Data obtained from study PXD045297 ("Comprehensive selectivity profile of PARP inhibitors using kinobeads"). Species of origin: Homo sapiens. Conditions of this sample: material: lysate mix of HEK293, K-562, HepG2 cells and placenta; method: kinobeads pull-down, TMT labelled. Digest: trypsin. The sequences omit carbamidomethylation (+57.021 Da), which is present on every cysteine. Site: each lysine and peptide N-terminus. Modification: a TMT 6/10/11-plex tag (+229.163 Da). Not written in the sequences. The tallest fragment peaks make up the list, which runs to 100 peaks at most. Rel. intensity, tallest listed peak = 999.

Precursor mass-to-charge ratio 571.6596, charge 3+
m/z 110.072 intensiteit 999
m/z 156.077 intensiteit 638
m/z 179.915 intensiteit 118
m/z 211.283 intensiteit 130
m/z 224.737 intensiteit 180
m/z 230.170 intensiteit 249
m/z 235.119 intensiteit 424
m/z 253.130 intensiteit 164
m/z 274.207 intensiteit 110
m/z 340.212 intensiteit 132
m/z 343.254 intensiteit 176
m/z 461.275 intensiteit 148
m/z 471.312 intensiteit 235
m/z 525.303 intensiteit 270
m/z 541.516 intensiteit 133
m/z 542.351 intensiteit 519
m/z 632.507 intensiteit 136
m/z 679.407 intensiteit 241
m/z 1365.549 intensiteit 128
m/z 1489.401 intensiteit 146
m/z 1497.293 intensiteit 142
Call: LQAHLEQLLANPH
Estimated confidence: 99%
Formula: C74[13C]4H126N21[15N]O21 | Precursor error: -0.2 ppm | Intensity explained: 77% | Bond coverage: 8 of 12 | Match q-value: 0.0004 | Species: Homo sapiens | Neutral mass: 1711.957 Da | Residues the ladder does not order: L5-E6, L8-N11
Fragment annotation: 110.072 is imm H, 156.077 is y1, 230.170 is intact tag, 235.119 is y2-H2O, 253.130 is y2, 340.212 is b4 2+, 343.254 is b1, 461.275 is b6 2+, 471.312 is b2, 525.303 is b7 2+, 542.351 is b3, 679.407 is b4